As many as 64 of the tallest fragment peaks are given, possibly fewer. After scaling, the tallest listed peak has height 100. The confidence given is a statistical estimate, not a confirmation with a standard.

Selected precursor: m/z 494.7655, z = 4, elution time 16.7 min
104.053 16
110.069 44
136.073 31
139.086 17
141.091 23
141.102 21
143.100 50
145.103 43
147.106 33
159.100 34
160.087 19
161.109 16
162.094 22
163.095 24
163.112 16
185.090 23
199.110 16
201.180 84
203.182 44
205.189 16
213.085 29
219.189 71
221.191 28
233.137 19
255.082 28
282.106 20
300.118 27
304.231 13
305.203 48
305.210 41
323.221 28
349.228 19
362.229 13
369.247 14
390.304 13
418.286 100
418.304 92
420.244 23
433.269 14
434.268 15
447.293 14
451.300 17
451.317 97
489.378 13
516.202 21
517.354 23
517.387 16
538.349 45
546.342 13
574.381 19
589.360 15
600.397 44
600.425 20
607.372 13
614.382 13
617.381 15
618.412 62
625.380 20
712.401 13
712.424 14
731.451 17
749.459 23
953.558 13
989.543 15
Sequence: [+304.2054]-LVTMPDSTDSSSK[+304.2054]
Certainty: 0.99
Not ruled out: -
Modified residues: an iTRAQ 8-plex tag on the N-terminus and an iTRAQ 8-plex tag on K13
Elemental formula: C69[13C]14H142N20[15N]2O30S
Theoretical neutral mass: 1975.0393 Da
Cleavages seen: 7 of 12
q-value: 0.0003
Measured neutral mass: 1975.033 Da
Residues whose order the peaks leave open: V2-T3, P5-D9
Marked peaks: 104.053 is imm M, 282.106 is int. PDS-H2O, 300.118 is int. PDS, 305.210 is whole tag, 390.304 is a1, 418.304 is b1, 451.317 is y1, 489.378 is a2, 538.349 is y2, 600.397 is b3-H2O, 607.372 is y3-H2O, 618.412 is b3, 625.380 is y3, 712.424 is y4, 731.451 is b4-H2O, 749.459 is b4

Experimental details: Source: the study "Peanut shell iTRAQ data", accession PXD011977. Source organism: Arachis hypogaea. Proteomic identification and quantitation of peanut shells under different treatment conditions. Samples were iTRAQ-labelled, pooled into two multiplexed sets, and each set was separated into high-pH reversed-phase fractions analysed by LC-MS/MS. Conditions of this sample: run type: fraction series; material: shell; extract: high-pH reversed-phase peptide fraction; itraq channels: mixed treatment conditions. The protease used was trypsin. Measured on TripleTOF 5600.